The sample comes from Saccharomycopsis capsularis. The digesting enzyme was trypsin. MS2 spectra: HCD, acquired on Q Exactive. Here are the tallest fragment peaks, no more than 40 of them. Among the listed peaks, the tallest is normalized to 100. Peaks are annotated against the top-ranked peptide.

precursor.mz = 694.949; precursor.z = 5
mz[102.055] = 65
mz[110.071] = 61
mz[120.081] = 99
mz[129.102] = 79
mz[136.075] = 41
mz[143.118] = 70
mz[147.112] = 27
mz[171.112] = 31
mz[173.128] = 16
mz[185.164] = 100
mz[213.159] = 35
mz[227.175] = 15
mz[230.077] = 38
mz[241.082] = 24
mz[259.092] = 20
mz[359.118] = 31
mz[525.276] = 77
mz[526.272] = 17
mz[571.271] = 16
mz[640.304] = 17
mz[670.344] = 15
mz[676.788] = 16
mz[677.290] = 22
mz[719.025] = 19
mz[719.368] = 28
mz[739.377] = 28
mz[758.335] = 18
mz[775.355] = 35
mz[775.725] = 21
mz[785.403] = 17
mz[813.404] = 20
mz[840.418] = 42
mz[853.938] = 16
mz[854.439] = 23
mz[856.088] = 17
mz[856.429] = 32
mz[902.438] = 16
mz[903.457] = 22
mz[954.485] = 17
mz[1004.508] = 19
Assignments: 147.112 (y1), 525.276 (y5), 640.304 (y6), 739.377 (y7), 840.418 (y8), 785.403 (y15++), 853.938 (y16++), 1004.508 (y19++), 719.025 (y20+++), 775.725 (y22+++), 213.159 (b2), 571.271 (b5), 775.355 (b7), 129.102 (y1-H2O), 758.335 (b7-NH3), 185.164 (a2), 143.118 (int GI-CO), 171.112 (int GI), 230.077 (int ND), 241.082 (int EE-H2O), 259.092 (int EE), 359.118 (int NDE), 102.055 (imm(E)), 110.071 (imm(H)), 120.081 (imm(F)), 854.439 (y16++ M+1)
Hits:
  VINDEFGIEEGLM[+15.9949]TTVHSITATQKTVDGPSHK (highly likely, 90%)
Formula: C149H240N40O53S | Explained intensity: 78% | Source protein: Glyceraldehyde-3-phosphate dehydrogenase (DASC09_001690, A0AAV5QDP2) | Residues whose order the peaks leave open: V1-I2, N3-E5, F6-G7, I8-E10, G11-L12, T14-V16, S18-K24, G28-H31